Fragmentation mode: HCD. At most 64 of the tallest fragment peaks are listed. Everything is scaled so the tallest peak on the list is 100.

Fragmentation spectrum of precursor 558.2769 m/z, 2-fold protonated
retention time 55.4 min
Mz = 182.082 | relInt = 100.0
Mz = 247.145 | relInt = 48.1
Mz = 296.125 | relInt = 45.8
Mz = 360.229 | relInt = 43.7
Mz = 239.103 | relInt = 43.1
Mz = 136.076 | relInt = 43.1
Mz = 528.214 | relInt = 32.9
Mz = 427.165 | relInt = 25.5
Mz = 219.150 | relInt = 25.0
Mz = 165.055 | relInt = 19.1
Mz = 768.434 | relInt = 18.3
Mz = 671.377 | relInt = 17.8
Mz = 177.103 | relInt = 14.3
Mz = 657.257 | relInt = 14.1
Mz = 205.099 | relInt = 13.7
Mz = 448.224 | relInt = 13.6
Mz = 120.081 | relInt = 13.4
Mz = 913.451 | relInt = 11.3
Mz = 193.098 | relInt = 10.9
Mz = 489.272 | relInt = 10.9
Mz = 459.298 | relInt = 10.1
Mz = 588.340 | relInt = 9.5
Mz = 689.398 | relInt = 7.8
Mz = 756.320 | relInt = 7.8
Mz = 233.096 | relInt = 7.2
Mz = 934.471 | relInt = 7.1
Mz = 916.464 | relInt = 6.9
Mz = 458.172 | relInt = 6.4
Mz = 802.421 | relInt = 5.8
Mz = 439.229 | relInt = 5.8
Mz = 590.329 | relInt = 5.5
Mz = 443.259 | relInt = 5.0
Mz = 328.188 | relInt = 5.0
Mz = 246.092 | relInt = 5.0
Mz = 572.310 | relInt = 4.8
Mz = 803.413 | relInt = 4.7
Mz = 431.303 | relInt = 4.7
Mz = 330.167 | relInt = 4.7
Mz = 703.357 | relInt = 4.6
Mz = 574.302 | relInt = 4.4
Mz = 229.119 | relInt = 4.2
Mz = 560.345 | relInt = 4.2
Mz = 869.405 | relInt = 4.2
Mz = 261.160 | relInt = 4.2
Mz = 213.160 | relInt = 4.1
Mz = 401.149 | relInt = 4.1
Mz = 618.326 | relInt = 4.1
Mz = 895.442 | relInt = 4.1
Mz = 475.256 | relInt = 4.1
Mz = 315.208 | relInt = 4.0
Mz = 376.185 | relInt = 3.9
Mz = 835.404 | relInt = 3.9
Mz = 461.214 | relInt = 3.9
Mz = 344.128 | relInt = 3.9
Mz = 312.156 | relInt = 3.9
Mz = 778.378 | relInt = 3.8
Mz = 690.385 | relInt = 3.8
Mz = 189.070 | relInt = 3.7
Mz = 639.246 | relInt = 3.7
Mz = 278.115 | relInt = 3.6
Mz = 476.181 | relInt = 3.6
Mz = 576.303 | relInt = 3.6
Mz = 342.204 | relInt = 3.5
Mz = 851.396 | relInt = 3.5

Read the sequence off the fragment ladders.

Since the precursor at m/z 558.2769 has charge 2+, its neutral mass is 1114.539 Da.

Stepping through the y ions from the C-terminus, beginning from water plus a proton (19.018):
y1 182.082: +163.064 = Y
y2 239.103: +57.021 = G
y3 296.125: +57.022 = G
y4 427.165: +131.040 = M
y5 528.214: +101.049 = T
y6 657.257: +129.043 = E
y7 756.320: +99.063 = V
y8 869.405: +113.085 = L/I
What remains between the final y ion and the whole peptide (MH+)? 246.14 = a gap that could be F + V

Start at 1.007 (a proton) and follow the b series from the N-terminus:
b2 247.145: +246.138 = a gap that could be F + V
b3 360.229: +113.084 = L/I
b4 459.298: +99.069 = V
b5 588.340: +129.042 = E
b 934.471: +346.131 = a gap that this step does not resolve
Last b ion to whole peptide (MH+, less water): 163.06 = Y

That gives [gap 246.138]LVETMGGY; these steps do not settle the rest. L = Leu or Ile.

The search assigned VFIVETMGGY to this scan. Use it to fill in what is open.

The gap of 246.138 is VF, calculated 246.137.
Its calculated mass is 1114.537 Da, and the precursor gives 1114.539.

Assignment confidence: secure, 99%
Peak assignments: 182.082 (y(1)), 239.103 (y(2)), 296.125 (y(3)), 427.165 (y(4)), 528.214 (y(5)), 657.257 (y(6)), 756.320 (y(7)), 869.405 (y(8)), 247.145 (b(2)), 360.229 (b(3)), 459.298 (b(4)), 588.340 (b(5)), 934.471 (b(9)), 278.115 (y(3)-H2O), 639.246 (y(6)-H2O), 851.396 (y(8)-H2O), 671.377 (b(6)-H2O), 802.421 (b(7)-H2O), 916.464 (b(9)-H2O), 219.150 (a(2)), 431.303 (a(4)), 560.345 (a(5)), 189.070 (internal MG), 205.099 (internal TM-CO), 213.160 (internal IV), 229.119 (internal VE), 233.096 (internal TM), 246.092 (internal MGG), 261.160 (internal FI), 312.156 (internal VET-H2O), 330.167 (internal VET), 342.204 (internal IVE), 489.272 (internal FIVE), 120.081 (imm. F), 136.076 (imm. Y)